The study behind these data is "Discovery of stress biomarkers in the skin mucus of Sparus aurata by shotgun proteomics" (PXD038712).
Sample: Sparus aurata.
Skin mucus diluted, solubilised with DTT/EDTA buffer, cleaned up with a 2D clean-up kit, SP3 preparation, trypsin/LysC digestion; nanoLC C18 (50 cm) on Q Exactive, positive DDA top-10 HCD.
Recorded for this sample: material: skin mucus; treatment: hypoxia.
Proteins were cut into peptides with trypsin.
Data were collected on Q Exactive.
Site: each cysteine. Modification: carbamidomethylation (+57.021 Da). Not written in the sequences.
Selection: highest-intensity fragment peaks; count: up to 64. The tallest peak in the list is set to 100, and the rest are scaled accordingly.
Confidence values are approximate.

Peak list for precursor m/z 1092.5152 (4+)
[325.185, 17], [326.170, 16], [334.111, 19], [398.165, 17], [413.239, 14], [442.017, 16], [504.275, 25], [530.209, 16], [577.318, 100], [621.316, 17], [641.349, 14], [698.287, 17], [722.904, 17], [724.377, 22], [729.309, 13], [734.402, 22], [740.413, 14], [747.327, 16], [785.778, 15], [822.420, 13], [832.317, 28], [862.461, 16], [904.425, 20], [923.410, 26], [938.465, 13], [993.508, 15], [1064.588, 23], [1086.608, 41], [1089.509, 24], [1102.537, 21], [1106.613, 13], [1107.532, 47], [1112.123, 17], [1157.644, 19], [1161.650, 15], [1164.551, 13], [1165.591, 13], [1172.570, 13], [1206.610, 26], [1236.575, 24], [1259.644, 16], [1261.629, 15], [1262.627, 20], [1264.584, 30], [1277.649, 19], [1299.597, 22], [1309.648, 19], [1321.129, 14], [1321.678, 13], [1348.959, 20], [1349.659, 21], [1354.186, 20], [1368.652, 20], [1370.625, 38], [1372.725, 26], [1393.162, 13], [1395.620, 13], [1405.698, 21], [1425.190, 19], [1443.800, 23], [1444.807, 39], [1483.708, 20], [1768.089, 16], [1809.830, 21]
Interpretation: EADFFAELTQPANDWNMALPSELEQNGAAVNMQLTNSTAK
Assignment confidence: 0.60
Precursor neutral mass: 4366.032 Da
Matched peaks:
621.316  y6
734.402  y7
862.461  y8
923.410  b8
993.508  y9
1107.532  y10
1206.610  y11
1259.644  y12-H2O
1277.649  y12
1405.698  y14